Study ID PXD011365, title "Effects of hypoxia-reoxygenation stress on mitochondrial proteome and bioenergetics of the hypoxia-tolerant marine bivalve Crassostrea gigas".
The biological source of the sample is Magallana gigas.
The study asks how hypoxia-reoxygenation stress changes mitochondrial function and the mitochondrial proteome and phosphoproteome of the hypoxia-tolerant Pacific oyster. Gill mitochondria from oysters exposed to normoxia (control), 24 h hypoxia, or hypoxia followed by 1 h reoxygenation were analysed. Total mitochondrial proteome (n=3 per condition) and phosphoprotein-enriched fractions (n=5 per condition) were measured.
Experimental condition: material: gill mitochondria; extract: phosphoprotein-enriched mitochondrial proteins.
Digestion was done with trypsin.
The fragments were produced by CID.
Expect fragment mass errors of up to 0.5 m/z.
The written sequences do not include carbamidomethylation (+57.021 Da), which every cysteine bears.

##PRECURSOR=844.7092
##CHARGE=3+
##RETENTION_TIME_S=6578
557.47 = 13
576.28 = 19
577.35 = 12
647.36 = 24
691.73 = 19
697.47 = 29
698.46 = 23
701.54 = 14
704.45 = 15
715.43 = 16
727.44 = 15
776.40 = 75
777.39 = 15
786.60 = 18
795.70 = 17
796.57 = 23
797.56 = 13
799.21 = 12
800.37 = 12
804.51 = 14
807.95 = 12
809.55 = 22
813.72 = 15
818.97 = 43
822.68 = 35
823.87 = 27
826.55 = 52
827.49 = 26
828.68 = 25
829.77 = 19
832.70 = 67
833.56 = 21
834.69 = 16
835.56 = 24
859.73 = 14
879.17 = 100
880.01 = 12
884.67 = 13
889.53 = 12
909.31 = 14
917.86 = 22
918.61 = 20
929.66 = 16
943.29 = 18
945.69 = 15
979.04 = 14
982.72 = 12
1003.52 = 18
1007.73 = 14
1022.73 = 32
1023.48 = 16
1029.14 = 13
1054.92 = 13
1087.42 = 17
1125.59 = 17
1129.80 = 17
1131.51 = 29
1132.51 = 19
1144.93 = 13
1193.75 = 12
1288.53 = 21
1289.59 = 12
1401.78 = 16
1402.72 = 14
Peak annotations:
b15(2+): 879.17
y7: 776.40
b14(2+): 822.68
y10: 1131.51
y6: 647.36
b11: 1288.53
y10 13C: 1132.51
y5: 576.28
y9: 1003.52
y7 13C: 777.39
y12(2+): 704.45
b12(2+): 701.54
b18(2+): 1007.73
b17(2+): 979.04
y8: 889.53
b11 13C: 1289.59
b21(2+): 1193.75
Proposed peptides:
1. SANSDQFDM(+15.99)LYIQNIEAGNEEK (0.99)
Mods: oxidation on M9; Mass error: -2.5 ppm; Cleavages seen: 10 of 21; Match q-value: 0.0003; Order not fixed by the main ion series: S1-L10, N19-E21